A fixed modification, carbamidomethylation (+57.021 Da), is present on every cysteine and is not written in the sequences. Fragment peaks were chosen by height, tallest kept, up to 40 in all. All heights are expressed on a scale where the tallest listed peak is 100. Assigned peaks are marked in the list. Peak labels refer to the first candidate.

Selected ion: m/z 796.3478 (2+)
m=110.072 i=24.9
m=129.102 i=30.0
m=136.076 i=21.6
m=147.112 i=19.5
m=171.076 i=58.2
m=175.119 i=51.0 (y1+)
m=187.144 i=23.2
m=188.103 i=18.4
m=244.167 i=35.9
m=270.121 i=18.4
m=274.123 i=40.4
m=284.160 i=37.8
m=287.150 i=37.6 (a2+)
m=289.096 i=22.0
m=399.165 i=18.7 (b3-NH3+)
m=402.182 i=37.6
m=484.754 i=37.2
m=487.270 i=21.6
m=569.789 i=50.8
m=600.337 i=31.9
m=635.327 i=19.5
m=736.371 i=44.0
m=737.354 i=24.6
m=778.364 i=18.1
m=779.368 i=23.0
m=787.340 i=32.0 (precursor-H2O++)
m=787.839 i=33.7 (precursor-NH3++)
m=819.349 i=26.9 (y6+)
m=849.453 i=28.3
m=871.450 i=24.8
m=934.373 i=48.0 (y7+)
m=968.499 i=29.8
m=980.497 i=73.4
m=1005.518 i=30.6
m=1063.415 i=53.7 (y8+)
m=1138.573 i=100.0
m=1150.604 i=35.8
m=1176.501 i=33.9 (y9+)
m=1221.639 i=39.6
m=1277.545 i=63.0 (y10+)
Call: QWTLEDEEEQER, secure
Modified residues: none | Elemental formula: C66H98N18O28 | Monoisotopic mass: 1590.6798 Da | Precursor error: +0.8 ppm | Backbone bonds with an ion: 6 of 11 | Protein: Ladinin 1 (LAD1, A0A3S5ZP82) | Location: 17-28 | Organism: Bos taurus | Residues whose order the peaks leave open: Q1-W2, E7-E11

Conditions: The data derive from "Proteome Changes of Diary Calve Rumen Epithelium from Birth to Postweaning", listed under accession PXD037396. The sample is from Bos taurus. Experimental condition: strain: Holstein; material: rumen epithelium. Digestion was done with trypsin. Acquisition details: instrument Q Exactive HF, fragmentation HCD.